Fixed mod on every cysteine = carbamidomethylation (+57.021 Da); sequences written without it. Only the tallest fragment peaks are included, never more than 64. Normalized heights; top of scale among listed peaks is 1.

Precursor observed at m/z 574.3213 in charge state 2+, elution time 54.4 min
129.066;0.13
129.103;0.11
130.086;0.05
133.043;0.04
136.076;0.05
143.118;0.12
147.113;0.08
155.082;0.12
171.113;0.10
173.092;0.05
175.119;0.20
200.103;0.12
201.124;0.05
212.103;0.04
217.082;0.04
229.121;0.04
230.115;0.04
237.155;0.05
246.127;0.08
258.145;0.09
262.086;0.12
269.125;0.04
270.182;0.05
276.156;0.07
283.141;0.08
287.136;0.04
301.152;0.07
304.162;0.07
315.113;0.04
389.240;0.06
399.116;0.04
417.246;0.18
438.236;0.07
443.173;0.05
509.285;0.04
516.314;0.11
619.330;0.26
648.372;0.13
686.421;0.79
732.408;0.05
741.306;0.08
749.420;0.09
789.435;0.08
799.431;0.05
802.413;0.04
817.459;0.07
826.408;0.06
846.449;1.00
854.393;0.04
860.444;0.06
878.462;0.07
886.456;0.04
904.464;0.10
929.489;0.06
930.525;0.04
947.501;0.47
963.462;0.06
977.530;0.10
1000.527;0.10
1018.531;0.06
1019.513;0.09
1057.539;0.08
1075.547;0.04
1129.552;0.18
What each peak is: 147.113 (y1), 438.236 (y3), 648.372 (y5), 749.420 (y6), 878.462 (y7), 977.530 (y8), 171.113 (b2), 270.182 (b3), 129.103 (y1-H2O), 130.086 (y1-NH3), 258.145 (y2-NH3), 860.444 (y7-H2O), 143.118 (a2), 136.076 (imm Y)
Matches:
1) AVVETPIYQK (fairly high)
Modified residues: none | Molecular formula: C53H86N12O16 | Monoisotopic mass: 1146.6285 Da | Intensity explained: 16%
Another precursor seems to contribute: AGATCIGVIER (2+), giving 129.066 (b2), 175.119 (y1), 200.103 (b3), 301.152 (b4), 304.162 (y2), 417.246 (y3), 516.314 (y4), 686.421 (y6), 846.449 (y7), 947.501 (y8), 1018.531 (y9)

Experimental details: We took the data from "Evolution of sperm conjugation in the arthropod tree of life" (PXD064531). Sample details: organism: Cuerna striata; material: spermatostyles (pooled from several males); extract: SDS-PAGE gel slice, in-gel tryptic digest; fraction: gel slice 4. Digested with trypsin. The mass spectrometer was Orbitrap Fusion Lumos.